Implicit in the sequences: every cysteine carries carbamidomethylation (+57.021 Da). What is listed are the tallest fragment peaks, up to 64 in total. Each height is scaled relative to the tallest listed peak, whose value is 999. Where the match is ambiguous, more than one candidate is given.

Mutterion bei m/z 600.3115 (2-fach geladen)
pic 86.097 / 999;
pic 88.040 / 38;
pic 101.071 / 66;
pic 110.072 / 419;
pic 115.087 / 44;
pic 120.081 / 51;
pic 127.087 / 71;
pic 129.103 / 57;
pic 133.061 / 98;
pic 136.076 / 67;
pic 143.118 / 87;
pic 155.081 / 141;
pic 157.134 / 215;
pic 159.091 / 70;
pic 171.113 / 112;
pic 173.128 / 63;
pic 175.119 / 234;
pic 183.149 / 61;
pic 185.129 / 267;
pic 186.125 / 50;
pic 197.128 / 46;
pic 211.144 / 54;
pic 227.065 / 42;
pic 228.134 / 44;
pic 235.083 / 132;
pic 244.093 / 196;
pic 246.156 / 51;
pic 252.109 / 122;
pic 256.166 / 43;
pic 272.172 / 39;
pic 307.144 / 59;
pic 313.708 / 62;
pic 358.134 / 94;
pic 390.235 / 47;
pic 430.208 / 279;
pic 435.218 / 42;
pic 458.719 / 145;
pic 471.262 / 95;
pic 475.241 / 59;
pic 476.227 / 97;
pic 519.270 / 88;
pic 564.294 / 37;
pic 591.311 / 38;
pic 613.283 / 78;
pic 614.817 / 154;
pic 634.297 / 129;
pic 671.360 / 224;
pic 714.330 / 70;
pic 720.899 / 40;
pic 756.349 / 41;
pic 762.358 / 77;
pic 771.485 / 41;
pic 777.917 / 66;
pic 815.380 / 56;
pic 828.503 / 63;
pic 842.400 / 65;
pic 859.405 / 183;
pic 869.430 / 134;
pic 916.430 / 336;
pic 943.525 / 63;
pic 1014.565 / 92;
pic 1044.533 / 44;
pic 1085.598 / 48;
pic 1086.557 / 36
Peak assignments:
imm L/I: 86.097
y8+: 916.430
y7++: 430.208
y1+: 175.119
y7+: 859.405
y8++: 458.719
y5+: 634.297
b2+: 171.113
y4+: 519.270
a2+: 143.118
y6+: 762.358
imm Q: 101.071
y2+: 246.156
GIG internal: 228.134
parent-H2O++: 591.311
imm D: 88.040
Rank 1: LGIGPQDCLAR, near certain
Modifications: only the fixed ones | Elemental formula: C50H86N16O16S | Calculated monoisotopic mass: 1198.6128 Da | Matched intensity: 41% | Measured neutral mass: 1198.608 Da | Order taken from the database: L1-G2, C8-L9

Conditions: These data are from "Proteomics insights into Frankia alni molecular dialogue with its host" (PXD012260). The sample was obtained from Frankia alni ACN14a. The sample: strain: ACN14a. Digestion protease: trypsin. For these measurements the instrument was Q Exactive.